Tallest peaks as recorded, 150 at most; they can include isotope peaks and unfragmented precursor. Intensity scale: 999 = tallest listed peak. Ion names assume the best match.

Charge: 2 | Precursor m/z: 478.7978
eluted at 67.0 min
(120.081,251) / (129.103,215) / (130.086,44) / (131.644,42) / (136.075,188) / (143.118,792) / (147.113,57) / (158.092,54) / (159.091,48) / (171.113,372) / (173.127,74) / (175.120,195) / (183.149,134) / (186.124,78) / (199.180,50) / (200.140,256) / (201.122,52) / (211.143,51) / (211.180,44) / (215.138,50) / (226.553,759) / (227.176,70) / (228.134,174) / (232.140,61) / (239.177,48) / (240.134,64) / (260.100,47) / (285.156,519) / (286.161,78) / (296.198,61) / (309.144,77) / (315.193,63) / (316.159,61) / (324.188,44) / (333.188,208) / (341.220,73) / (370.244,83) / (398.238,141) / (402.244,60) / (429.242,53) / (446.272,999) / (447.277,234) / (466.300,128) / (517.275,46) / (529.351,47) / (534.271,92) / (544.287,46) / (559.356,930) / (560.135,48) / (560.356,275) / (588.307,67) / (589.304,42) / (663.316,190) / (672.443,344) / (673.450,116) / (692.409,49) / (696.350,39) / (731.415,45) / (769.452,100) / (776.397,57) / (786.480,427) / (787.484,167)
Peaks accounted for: 175.120 is y1+ +R; 232.140 is y2+ +G; 333.188 is y3+ +T; 446.272 is y4+ +L; 559.356 is y5+ +I; 672.443 is y6+ +L; 786.480 is y7+ +N; 171.113 is b2+ +GL; 285.156 is b3+ +N; 398.238 is b4+ +L; 158.092 is y1-NH3+; 316.159 is y3-NH3+; 429.242 is y4-NH3+; 769.452 is y7-NH3+; 143.118 is a2+; 370.244 is a4+; 199.180 is internal LI-CO; 200.140 is internal LN-CO; 215.138 is internal LT; 227.176 is internal LI; 228.134 is internal LN; 341.220 is internal LNL; 286.161 is b3+ iso1; 447.277 is y4+ iso1; 560.356 is y5+ iso1; 673.450 is y6+ iso1; 787.484 is y7+ iso1
First choice: GLNLILTGR
Match confidence: confident
PTMs: none | Formula: C42H77N13O12 | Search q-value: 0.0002 | Source protein: Short-chain dehydrogenase (Ferpe_0626, H9UB62) | Protein positions: 34-42 | Species: Fervidobacterium pennivorans | Measured neutral mass: 955.581 Da

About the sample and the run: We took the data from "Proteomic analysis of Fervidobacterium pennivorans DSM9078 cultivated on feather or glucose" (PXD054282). The sample analysed here came from Fervidobacterium pennivorans DSM 9078. Conditions of this sample: strain: DSM 9078; genome: CP003260. Enzymatic digestion was performed using trypsin. The data come from Orbitrap Exploris 480.